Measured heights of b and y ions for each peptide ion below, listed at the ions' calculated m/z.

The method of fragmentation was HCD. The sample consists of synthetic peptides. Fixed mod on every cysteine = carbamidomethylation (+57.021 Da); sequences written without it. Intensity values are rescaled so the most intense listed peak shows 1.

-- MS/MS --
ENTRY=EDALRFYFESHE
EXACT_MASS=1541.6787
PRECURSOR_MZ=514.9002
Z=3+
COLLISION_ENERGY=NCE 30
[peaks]
148.060 = 0.643 y1
245.077 = 0.054 b2
285.119 = 0.527 y2
324.635 = 0.102 y5++
372.151 = 0.551 y3
501.194 = 0.539 y4
557.751 = 0.615 y8++
648.262 = 1.000 y5
649.812 = 0.453 y10++
707.325 = 0.269 y11++
811.326 = 0.121 y6

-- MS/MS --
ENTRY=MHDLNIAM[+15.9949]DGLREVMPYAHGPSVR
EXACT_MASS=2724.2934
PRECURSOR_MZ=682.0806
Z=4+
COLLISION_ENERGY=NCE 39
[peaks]
175.119 = 0.432 y1
269.107 = 1.000 b2
274.187 = 0.029 y2
326.680 = 0.339 y6++
361.219 = 0.031 y3
362.198 = 0.061 y7++
384.134 = 0.488 b3
443.730 = 0.031 y8++
458.272 = 0.346 y4
492.257 = 0.069 y9++
497.218 = 0.092 b4
515.294 = 0.989 y5
611.261 = 0.209 b5
644.314 = 0.044 y17+++
652.353 = 0.523 y6
723.390 = 0.417 y7
749.883 = 0.040 y13++
781.396 = 0.038 y21+++
795.382 = 0.055 b7
886.453 = 0.110 y8
965.967 = 0.036 y17++
983.506 = 0.247 y9
1001.485 = 0.065 y18++

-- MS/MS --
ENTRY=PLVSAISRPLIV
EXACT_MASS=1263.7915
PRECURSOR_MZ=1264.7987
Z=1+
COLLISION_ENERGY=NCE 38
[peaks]
211.144 = 1.000 b2
310.213 = 0.356 b3
397.245 = 0.347 b4
468.282 = 0.681 b5
581.366 = 0.285 b6
824.499 = 0.466 b8

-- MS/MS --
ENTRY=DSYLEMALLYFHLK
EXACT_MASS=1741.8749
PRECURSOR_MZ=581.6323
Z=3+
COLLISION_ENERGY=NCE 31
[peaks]
147.113 = 0.106 y1
203.066 = 0.311 b2
260.197 = 0.143 y2
272.666 = 0.008 y4++
354.197 = 0.063 y5++
366.130 = 0.157 b3
397.256 = 0.364 y3
410.739 = 0.092 y6++
467.281 = 0.058 y7++
479.214 = 0.058 b4
502.800 = 0.057 y8++
544.324 = 0.458 y4
568.320 = 0.141 y9++
608.256 = 0.135 b5
632.842 = 0.129 y10++
689.384 = 0.185 y11++
707.388 = 1.000 y5
739.297 = 0.038 b6
770.915 = 0.053 y12++
810.334 = 0.073 b7
820.472 = 0.815 y6
923.418 = 0.008 b8
933.556 = 0.445 y7
1004.593 = 0.382 y8
1135.633 = 0.261 y9
1264.676 = 0.136 y10
1377.760 = 0.006 y11

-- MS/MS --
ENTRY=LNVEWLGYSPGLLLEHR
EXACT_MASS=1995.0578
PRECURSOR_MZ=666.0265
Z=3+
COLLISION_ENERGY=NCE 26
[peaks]
156.593 = 0.002 y2++
175.119 = 0.049 y1
228.134 = 1.000 b2
277.656 = 0.008 y4++
312.178 = 0.105 y2
327.203 = 0.274 b3
334.198 = 0.017 y5++
390.740 = 0.010 y6++
419.251 = 0.011 y7++
441.220 = 0.111 y3
456.245 = 0.191 b4
467.777 = 0.502 y8++
511.293 = 0.266 y9++
554.305 = 0.161 y4
592.825 = 0.098 y10++
621.336 = 0.919 y11++
642.325 = 0.137 b5
667.389 = 0.149 y5
677.878 = 0.735 y12++
755.409 = 0.095 b6
770.917 = 0.772 y13++
780.473 = 0.029 y6
812.430 = 0.034 b7
835.438 = 0.540 y14++
837.494 = 0.059 y7
884.973 = 0.434 y15++
934.547 = 0.405 y8
941.994 = 0.109 y16++
975.493 = 0.019 b8
1021.579 = 0.183 y9
1062.526 = 0.014 b9
1184.642 = 0.038 y10
1216.600 = 0.013 b11
1241.664 = 0.139 y11
1329.684 = 0.009 b12
1354.748 = 0.028 y12

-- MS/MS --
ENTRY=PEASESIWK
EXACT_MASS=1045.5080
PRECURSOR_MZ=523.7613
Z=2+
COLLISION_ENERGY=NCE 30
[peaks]
147.113 = 0.438 y1
227.103 = 0.665 b2
298.140 = 0.251 b3
333.192 = 0.471 y2
533.308 = 0.116 y4
601.246 = 0.102 b6
662.351 = 0.070 y5
714.330 = 0.077 b7
749.383 = 0.212 y6
820.420 = 1.000 y7
949.463 = 0.655 y8

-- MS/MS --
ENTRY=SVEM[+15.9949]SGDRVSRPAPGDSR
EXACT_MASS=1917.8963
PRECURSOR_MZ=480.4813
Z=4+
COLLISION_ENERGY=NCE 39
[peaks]
175.119 = 0.116 y1
187.108 = 0.103 b2
262.151 = 1.000 y2
266.130 = 0.024 y5++
377.178 = 0.015 y3
399.886 = 0.079 y11+++
434.199 = 0.026 y4
457.236 = 0.043 y13+++
471.741 = 0.076 y9++
486.247 = 0.108 y14+++
521.275 = 0.040 y10++
531.252 = 0.106 y5
535.258 = 0.058 y15+++
578.273 = 0.092 y16+++
602.289 = 0.053 y6
611.295 = 0.031 y17+++
699.342 = 0.184 y7

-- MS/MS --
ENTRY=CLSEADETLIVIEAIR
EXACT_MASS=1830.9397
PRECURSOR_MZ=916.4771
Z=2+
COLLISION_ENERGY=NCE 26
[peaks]
175.119 = 0.150 y1
274.122 = 0.826 b2
359.240 = 0.128 y3
361.154 = 0.162 b3
488.283 = 0.427 y4
490.197 = 0.105 b4
561.234 = 0.137 b5
601.367 = 0.501 y5
700.435 = 1.000 y6
813.519 = 0.695 y7
926.603 = 0.488 y8
1027.651 = 0.572 y9
1132.519 = 0.193 b10
1156.694 = 0.156 y10
1271.721 = 0.645 y11
1342.758 = 0.512 y12
1471.800 = 0.141 y13
1473.714 = 0.127 b13
1558.832 = 0.494 y14

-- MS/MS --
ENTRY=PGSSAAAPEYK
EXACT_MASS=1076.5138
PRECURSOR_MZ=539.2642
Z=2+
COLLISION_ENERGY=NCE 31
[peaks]
147.113 = 0.408 y1
155.081 = 0.673 b2
242.114 = 0.523 b3
310.176 = 0.615 y2
329.146 = 0.150 b4
400.183 = 0.149 b5
439.219 = 0.045 y3
471.220 = 0.139 b6
536.271 = 1.000 y4
542.257 = 0.267 b7
607.309 = 0.371 y5
678.346 = 0.511 y6
749.383 = 0.344 y7
768.352 = 0.212 b9
923.447 = 0.468 y9
931.416 = 0.037 b10
980.468 = 0.814 y10

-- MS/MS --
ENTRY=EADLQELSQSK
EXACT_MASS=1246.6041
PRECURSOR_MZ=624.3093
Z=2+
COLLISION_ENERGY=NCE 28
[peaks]
147.113 = 0.408 y1
201.087 = 0.203 b2
234.145 = 0.269 y2
316.114 = 0.387 b3
449.235 = 0.479 y4
562.320 = 0.536 y5
691.362 = 0.919 y6
819.421 = 1.000 y7
932.505 = 0.240 y8
1047.532 = 0.277 y9

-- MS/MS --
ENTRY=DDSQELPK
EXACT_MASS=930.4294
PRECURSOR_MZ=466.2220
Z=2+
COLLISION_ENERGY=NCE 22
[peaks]
147.113 = 0.098 y1
231.061 = 0.673 b2
244.166 = 1.000 y2
307.679 = 0.010 y5++
318.093 = 0.075 b3
351.195 = 0.176 y6++
357.250 = 0.145 y3
408.709 = 0.050 y7++
446.152 = 0.035 b4
486.292 = 0.231 y4
575.194 = 0.149 b5
614.351 = 0.239 y5
688.278 = 0.162 b6
701.383 = 1.000 y6
785.331 = 0.026 b7
816.410 = 0.036 y7

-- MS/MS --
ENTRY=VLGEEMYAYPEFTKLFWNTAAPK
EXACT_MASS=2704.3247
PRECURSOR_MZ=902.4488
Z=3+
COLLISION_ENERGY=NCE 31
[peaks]
147.113 = 0.322 y1
213.160 = 0.661 b2
244.166 = 1.000 y2
270.181 = 0.293 b3
315.203 = 0.241 y3
399.224 = 0.104 b4
601.330 = 0.126 y6
787.410 = 0.259 y7
825.438 = 0.496 y14++
906.970 = 0.304 y15++
934.478 = 0.232 y8
942.488 = 0.167 y16++
1024.020 = 0.191 y17++
1047.562 = 0.204 y9
1089.540 = 0.132 y18++
1175.657 = 0.104 y10
1649.869 = 0.259 y14

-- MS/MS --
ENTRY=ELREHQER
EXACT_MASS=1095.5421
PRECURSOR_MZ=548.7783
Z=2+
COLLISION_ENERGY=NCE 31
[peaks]
175.119 = 0.538 y1
243.134 = 0.046 b2
304.162 = 0.043 y2
399.235 = 0.035 b3
427.715 = 0.034 y6++
461.723 = 0.047 b7++
484.257 = 1.000 y7++
528.278 = 0.099 b4
569.279 = 0.161 y4
665.337 = 0.034 b5
698.322 = 0.148 y5
793.395 = 0.037 b6
922.438 = 0.251 b7

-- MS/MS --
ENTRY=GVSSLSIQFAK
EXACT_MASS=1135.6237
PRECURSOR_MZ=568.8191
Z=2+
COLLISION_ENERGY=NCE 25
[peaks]
147.113 = 0.080 y1
157.097 = 0.562 b2
218.150 = 0.077 y2
244.129 = 0.177 b3
331.161 = 0.048 b4
347.200 = 0.003 y6++
365.218 = 0.161 y3
403.742 = 0.090 y7++
444.245 = 0.084 b5
447.258 = 0.021 y8++
490.774 = 0.188 y9++
493.277 = 0.177 y4
531.277 = 0.023 b6
540.308 = 0.007 y10++
606.361 = 0.195 y5
644.361 = 0.009 b7
693.393 = 1.000 y6
772.420 = 0.009 b8
806.477 = 0.325 y7
893.509 = 0.286 y8
919.488 = 0.008 b9
980.541 = 0.803 y9
990.525 = 0.009 b10